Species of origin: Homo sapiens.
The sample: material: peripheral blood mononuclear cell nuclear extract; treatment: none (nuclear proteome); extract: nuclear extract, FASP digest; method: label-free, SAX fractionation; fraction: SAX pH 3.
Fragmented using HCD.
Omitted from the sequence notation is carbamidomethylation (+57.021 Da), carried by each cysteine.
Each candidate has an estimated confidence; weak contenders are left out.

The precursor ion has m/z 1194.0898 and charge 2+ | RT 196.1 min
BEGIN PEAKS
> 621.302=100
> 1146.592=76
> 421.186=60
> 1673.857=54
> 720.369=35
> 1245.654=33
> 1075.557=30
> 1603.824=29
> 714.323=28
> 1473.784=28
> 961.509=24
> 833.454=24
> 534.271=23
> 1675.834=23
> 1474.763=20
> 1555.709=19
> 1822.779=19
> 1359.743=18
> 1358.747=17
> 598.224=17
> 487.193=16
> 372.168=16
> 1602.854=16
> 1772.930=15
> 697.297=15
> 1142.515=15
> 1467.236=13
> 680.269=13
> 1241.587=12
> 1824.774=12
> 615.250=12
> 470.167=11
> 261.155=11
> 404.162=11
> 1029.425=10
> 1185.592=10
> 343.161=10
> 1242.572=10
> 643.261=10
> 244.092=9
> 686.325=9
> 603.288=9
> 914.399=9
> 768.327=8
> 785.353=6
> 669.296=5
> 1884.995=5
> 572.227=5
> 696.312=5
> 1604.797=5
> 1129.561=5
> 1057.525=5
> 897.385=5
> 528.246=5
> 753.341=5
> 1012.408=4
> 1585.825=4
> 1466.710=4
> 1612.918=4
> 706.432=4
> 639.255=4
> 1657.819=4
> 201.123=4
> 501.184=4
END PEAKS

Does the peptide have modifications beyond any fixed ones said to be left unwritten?
Modifications to report: none.

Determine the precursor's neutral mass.
The calculation (m/z − 1.00728) × 2 returns 2386.165 Da.

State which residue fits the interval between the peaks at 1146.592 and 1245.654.
The interval measures 99.062 and matches valine (V), residue mass 99.068.

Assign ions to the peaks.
[(261.155, "y2+"), (421.186, "y3+"), (534.271, "y4+"), (621.302, "y5+"), (720.369, "y6+"), (833.454, "y7+"), (961.509, "y9+"), (1075.557, "y10+"), (1146.592, "y11+"), (1245.654, "y12+"), (1358.747, "y13+"), (1473.784, "y14+"), (1673.857, "y16+"), (1772.930, "y17+"), (372.168, "b3+"), (487.193, "b4+"), (615.250, "b5+"), (714.323, "b6+"), (785.353, "b7+"), (914.399, "b8+"), (1029.425, "b9+"), (1142.515, "b10+"), (1241.587, "b11+"), (404.162, "y3-NH3+"), (603.288, "y5-H2O+"), (1129.561, "y11-NH3+"), (470.167, "b4-NH3+"), (598.224, "b5-NH3+"), (696.312, "b6-H2O+"), (697.297, "b6-NH3+"), (768.327, "b7-NH3+"), (897.385, "b8-NH3+"), (1012.408, "b9-NH3+"), (686.325, "a6+"), (201.123, "int SI"), (244.092, "int QD"), (343.161, "int DQV"), (1359.743, "y13+ iso1")]

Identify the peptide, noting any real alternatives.
WGQDQVAEDLVANGALVSICNK
ID confidence: almost certain

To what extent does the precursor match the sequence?
From the calculated m/z, 1194.0866, an error of +2.7 ppm follows.

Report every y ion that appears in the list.
y2, y3, y4, y5, y6, y7, y9, y10, y11, y12, y13, y14, y16 and y17.